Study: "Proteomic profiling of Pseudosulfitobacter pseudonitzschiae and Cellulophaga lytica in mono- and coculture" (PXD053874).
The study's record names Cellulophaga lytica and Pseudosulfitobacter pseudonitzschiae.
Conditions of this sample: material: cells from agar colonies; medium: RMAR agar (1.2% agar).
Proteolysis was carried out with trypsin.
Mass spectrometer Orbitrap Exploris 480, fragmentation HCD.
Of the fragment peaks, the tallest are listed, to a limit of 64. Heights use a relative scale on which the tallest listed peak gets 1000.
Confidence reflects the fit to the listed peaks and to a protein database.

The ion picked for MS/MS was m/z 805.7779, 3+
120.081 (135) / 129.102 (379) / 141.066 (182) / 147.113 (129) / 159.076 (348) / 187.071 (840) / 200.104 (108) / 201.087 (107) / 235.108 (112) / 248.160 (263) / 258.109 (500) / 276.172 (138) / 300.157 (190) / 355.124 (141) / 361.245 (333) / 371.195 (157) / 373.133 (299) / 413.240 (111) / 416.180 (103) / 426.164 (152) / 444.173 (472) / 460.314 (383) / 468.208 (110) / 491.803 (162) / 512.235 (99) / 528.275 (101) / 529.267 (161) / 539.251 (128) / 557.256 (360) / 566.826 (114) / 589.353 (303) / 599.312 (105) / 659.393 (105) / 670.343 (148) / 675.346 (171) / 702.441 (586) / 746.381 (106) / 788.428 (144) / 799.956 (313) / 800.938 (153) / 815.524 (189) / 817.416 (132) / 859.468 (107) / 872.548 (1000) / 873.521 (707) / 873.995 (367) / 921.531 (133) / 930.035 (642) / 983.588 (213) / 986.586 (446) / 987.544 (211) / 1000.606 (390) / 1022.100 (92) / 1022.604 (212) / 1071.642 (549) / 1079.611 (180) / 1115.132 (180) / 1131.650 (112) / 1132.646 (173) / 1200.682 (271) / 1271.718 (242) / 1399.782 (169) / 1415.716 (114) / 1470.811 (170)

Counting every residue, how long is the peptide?
Its length is 23 residues.

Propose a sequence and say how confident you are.
* GEADAILFKAQAEAQGILEVLTK, probability 99%

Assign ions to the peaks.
{"120.08": "imm(F)", "129.10": "y1-H2O", "147.11": "y1", "159.08": "a2", "187.07": "b2", "200.10": "int(AQ)", "201.09": "int(EA)", "248.16": "y2", "258.11": "b3", "276.17": "int(FK)", "300.16": "int(DAI)", "355.12": "b4-H2O", "361.25": "y3", "371.20": "int(ADAI)", "373.13": "b4", "413.24": "int(DAIL)", "416.18": "a5", "426.16": "b5-H2O", "444.17": "b5", "460.31": "y4", "491.80": "y9-H2O++", "539.25": "b6-H2O", "557.26": "b6", "589.35": "y5", "599.31": "b12-H2O++", "670.34": "b7", "702.44": "y6", "799.96": "y15++", "815.52": "y7", "817.42": "b8", "872.55": "y8", "921.53": "y17-NH3++", "930.04": "y17++", "983.59": "y9-NH3", "986.59": "y18++", "1000.61": "y9", "1022.10": "y19++", "1022.60": "y19++ isotope", "1071.64": "y10", "1079.61": "y20++", "1115.13": "y21++", "1200.68": "y11", "1271.72": "y12", "1399.78": "y13", "1415.72": "b14", "1470.81": "y14"}

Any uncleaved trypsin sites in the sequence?
The number of missed sites is 1: after K9.

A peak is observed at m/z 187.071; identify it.
m/z 187.071 = b2; the first 2 residues (GE), charge 1+.

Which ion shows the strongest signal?
m/z: 872.548 | Ion: y8 | Description: the last 8 residues (GILEVLTK), charge 1+

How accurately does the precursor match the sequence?
The calculated m/z is 805.7758, so the error is +2.6 ppm.